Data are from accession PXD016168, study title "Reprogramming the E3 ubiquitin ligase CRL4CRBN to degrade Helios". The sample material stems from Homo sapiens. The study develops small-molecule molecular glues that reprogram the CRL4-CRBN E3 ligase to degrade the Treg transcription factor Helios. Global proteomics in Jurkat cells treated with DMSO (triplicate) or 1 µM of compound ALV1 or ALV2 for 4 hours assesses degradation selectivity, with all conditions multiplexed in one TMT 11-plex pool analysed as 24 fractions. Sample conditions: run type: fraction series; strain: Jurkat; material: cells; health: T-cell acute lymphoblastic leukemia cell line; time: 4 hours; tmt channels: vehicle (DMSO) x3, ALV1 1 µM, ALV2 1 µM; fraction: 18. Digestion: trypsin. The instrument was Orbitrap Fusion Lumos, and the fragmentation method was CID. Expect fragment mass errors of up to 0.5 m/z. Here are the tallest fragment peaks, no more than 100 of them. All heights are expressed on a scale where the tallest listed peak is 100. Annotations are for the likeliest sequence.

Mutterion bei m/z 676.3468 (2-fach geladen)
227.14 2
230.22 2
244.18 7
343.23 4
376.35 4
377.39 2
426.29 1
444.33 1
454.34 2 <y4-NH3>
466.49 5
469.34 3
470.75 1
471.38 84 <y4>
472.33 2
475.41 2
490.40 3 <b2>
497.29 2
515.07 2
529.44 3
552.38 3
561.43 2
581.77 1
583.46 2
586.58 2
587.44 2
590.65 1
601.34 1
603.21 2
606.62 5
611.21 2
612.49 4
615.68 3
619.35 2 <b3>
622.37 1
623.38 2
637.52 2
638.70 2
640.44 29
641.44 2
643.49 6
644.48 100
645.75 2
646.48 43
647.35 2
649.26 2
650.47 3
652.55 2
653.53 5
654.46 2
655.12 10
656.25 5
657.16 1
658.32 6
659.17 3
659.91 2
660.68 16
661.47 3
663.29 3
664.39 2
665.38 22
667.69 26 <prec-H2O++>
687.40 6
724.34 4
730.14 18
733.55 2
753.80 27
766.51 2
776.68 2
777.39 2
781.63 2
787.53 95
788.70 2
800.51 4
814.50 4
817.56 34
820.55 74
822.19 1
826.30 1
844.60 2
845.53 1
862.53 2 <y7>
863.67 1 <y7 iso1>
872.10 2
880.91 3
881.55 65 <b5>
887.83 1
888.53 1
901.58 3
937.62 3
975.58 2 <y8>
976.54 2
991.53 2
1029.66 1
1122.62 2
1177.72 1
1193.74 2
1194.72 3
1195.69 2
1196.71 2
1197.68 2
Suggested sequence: [TMT6plex]-M[Oxidation]LEFDPAQR
Match probability: 0.95
Elemental formula: C56[13C]4H95N14[15N]O18S
Precursor error: -1.1 ppm
Explained intensity: 22%
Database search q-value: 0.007
Protein match: Dual specificity protein kinase CLK3 (CLK3, P49761)
Observed mass: 1350.679 Da